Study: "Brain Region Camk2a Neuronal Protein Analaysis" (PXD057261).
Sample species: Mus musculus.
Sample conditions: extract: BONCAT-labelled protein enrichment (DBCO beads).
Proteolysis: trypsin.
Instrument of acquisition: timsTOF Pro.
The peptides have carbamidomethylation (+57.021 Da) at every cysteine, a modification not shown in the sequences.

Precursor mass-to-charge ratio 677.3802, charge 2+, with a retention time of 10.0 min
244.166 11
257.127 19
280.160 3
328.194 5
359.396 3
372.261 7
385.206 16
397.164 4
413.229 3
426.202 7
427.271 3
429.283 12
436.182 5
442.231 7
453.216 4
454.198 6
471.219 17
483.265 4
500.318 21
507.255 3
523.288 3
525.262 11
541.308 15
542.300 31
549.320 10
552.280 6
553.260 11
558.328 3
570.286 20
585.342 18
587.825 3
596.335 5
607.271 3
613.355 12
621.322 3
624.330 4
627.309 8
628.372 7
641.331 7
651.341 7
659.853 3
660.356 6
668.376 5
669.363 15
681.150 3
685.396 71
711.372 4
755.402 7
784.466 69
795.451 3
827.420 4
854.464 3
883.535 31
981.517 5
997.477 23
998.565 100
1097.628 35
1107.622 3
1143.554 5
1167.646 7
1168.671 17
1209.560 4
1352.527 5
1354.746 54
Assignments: 244.166 -> y2, 372.261 -> y3, 429.283 -> y4, 500.318 -> y5, 628.372 -> y6, 685.396 -> y7, 784.466 -> y8, 883.535 -> y9, 998.565 -> y10, 1097.628 -> y11, 549.320 -> y11^2, 1168.671 -> y12, 257.127 -> b3, 471.219 -> b5, 570.286 -> b6, 669.363 -> b7, 453.216 -> b5-H2O, 454.198 -> b5-NH3, 552.280 -> b6-H2O, 553.260 -> b6-NH3, 651.341 -> b7-H2O, 668.376 -> p-H2O^2, 385.206 -> int. AVDV
Candidates, best first:
#1 GQAVDVVGQAGKPK: confident
Formula: C58H100N18O19 | Intensity explained: 62% | Cleavages seen: 11 of 13 | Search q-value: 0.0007 | Protein match: 26S proteasome non-ATPase regulatory subunit 2 (Psmd2, Q8VDM4) | Residues: 847-860 | Taxon: Mus musculus | Termini: one end was not made by the enzyme | Order not shown by the fragments: G1-Q2, P13-K14